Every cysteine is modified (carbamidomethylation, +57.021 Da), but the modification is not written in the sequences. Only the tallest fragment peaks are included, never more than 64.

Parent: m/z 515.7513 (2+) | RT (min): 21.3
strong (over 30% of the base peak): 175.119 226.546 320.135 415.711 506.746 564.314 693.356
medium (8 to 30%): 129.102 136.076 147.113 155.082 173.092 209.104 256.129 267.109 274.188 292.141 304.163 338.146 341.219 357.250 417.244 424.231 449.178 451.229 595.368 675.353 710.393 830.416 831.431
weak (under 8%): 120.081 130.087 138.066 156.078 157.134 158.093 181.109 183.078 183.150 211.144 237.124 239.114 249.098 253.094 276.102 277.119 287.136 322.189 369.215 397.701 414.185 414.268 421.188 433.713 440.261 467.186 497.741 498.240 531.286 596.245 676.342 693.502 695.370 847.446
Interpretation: EAHEFLER (low) / EAHEFIER (low)
The I/L forms fit the peaks equally well.
Explained peaks, assuming the first:
120.08: imm F
158.09: y1-NH3
173.09: a2
175.12: y1
181.11: internal AH-CO
183.08: b2-H2O
209.10: internal AH
239.11: internal HE-CO
249.10: internal HE-H2O
267.11: internal HE
277.12: internal EF
287.14: y2-NH3
304.16: y2
320.14: b3-H2O
338.15: b3
415.71: y6²⁺
417.24: y3
449.18: b4-H2O
451.23: y7²⁺
467.19: b4
506.75: p-H2O²⁺
564.31: y4
596.25: b5-H2O
693.36: y5
830.42: y6

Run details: Taxon: Fervidobacterium changbaicum. Recorded for this sample: strain: CBS-1; genome: CP026721. Peptides were generated by digestion with trypsin. These spectra were measured on Orbitrap Exploris 480.